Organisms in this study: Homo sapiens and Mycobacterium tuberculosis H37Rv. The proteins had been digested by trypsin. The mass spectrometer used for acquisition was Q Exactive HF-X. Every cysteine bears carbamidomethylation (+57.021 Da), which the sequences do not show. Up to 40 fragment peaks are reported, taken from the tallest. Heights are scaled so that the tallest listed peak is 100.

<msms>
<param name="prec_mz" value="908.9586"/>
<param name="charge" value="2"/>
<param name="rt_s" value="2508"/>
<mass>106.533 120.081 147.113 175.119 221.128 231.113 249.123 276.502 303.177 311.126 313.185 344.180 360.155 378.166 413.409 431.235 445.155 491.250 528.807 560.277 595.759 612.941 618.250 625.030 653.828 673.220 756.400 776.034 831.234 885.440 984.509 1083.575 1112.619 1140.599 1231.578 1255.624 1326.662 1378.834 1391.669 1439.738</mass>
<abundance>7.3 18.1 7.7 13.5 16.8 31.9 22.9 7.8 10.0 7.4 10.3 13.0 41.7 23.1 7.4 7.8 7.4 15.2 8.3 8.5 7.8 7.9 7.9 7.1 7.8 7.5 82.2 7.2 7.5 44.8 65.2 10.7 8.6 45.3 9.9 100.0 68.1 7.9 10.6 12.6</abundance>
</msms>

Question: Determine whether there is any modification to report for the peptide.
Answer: No modifications to list.

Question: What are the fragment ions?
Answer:
m/z 175.12: y1
m/z 303.18: y2
m/z 431.24: y3
m/z 560.28: y4
m/z 756.40: y6
m/z 885.44: y7
m/z 984.51: y8
m/z 1083.58: y9
m/z 1140.60: y10
m/z 1255.62: y11
m/z 1326.66: y12
m/z 1439.74: y13
m/z 249.12: b2
m/z 378.17: b3
m/z 491.25: b4
m/z 231.11: b2-H2O
m/z 360.16: b3-H2O
m/z 221.13: a2
m/z 344.18: TEL internal
m/z 120.08: imm F

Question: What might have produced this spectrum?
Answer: FTELADGVVEPVEQQR, probability 99%

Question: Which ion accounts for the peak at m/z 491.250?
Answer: m/z 491.250, ion b4, the first 4 residues (FTEL), charge 1+.

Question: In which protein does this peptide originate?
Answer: 2-methylcitrate dehydratase (prpD, O06582, Mycobacterium tuberculosis), residues 471 to 486.

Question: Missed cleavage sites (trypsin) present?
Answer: None present.